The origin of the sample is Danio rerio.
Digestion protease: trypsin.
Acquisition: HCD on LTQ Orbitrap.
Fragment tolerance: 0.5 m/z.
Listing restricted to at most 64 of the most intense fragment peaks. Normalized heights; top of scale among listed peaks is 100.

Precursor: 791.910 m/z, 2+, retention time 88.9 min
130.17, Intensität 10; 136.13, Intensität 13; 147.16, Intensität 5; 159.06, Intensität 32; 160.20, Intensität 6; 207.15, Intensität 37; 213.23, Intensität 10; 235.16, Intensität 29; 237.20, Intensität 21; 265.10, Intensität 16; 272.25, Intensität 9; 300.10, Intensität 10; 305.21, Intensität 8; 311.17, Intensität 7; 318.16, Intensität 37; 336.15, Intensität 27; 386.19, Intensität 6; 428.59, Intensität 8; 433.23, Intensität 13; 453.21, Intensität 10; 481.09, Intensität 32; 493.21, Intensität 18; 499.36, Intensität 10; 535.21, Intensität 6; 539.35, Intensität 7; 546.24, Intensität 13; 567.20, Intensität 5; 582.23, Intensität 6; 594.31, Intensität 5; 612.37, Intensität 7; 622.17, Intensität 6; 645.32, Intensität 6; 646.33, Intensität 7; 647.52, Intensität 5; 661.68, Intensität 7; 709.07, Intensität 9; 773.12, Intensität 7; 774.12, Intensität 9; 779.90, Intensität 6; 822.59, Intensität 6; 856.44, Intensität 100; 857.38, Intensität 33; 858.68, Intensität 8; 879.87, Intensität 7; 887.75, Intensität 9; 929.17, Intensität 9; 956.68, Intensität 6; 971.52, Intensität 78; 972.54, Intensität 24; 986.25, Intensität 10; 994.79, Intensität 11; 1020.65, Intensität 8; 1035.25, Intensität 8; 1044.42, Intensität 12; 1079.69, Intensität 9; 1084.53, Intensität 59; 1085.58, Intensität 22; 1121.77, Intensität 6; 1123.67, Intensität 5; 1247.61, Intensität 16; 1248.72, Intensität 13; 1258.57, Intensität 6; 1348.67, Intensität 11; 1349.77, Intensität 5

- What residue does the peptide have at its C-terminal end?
  Lysine (K)

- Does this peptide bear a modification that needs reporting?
  Negative.

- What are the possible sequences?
  - SFTYIDPNVLQSAK - 0.99

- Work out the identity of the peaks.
  856.44: y8+ | 971.52: y9+ | 1084.53: y10+ | 207.15: a2+ | 318.16: b3-H2O+ | 857.38: y8+ M+1 | 481.09: b4-H2O+ | 235.16: b2+ | 336.15: b3+ | 972.54: y9+ M+1 | 1085.58: y10+ M+1 | 1247.61: y11+ | 1248.72: y11+ M+1 | 546.24: y5+ | 433.23: y4+ | 136.13: imm(Y) | 1348.67: y12+ | 499.36: b4+ | 305.21: y3+ | 612.37: b5+ | 645.32: y6+ | 1349.77: y12+ M+1 | 594.31: b5-H2O+ | 147.16: y1+

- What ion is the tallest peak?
  Peak at m/z 856.44, assigned y8+: the last 8 residues (PNVLQSAK), charge 1+.

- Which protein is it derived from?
  Uncharacterized protein LOC100101650 precursor (a2m3b, F1QIP9), residues 1059 to 1072.